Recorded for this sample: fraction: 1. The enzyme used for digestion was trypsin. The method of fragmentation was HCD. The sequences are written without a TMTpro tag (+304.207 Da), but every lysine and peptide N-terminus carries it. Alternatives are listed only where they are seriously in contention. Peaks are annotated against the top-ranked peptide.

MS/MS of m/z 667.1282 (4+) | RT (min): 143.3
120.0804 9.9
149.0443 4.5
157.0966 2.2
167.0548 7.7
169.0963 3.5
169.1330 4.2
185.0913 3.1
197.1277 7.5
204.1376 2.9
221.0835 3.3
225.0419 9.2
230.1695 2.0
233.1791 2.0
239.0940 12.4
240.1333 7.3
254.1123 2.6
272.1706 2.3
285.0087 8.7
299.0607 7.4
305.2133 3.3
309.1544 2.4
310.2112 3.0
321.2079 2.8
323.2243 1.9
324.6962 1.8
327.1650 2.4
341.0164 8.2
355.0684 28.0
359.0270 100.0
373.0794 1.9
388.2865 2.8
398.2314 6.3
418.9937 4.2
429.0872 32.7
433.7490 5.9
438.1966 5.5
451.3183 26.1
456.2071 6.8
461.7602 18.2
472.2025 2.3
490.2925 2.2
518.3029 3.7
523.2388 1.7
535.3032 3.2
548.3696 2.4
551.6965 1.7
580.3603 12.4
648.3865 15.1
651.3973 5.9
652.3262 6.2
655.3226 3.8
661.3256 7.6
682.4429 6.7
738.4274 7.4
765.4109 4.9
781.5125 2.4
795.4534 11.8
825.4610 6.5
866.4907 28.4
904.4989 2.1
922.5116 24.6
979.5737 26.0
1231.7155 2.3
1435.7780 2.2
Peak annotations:
y1 +K	451.3183
y2 +E	580.3603
y3 +A	651.3973
y4 +S	738.4274
y5 +S	825.4610
y6 +P	922.5116
y6 2+	461.7602
y7 2+ +I	518.3029
y9 +PV	1231.7155
b2 +ET	535.3032
b3 +L	648.3865
b4 +F	795.4534
b5 +A	866.4907
b6 +L	979.5737
y6-H2O	904.4989
PAA internal	240.1333
PVI internal	310.2112
PAAS internal	327.1650
PAASE internal	456.2071
PSSAE internal	472.2025
immonium F	120.0804
tag ion	305.2133
Possible sequences:
1. ETLFALPAASEPVIPSSAEK - almost certain
Modifications: only the fixed ones
Chemical formula: C109[13C]14H199N23[15N]4O37
Precursor mass error: -1.3 ppm
Intensity explained: 41%
Bonds covered: 13 of 19
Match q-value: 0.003
Cleavage: one end was not made by the enzyme
Residues whose order the peaks leave open: E1-T2, P7-E11, P12-V13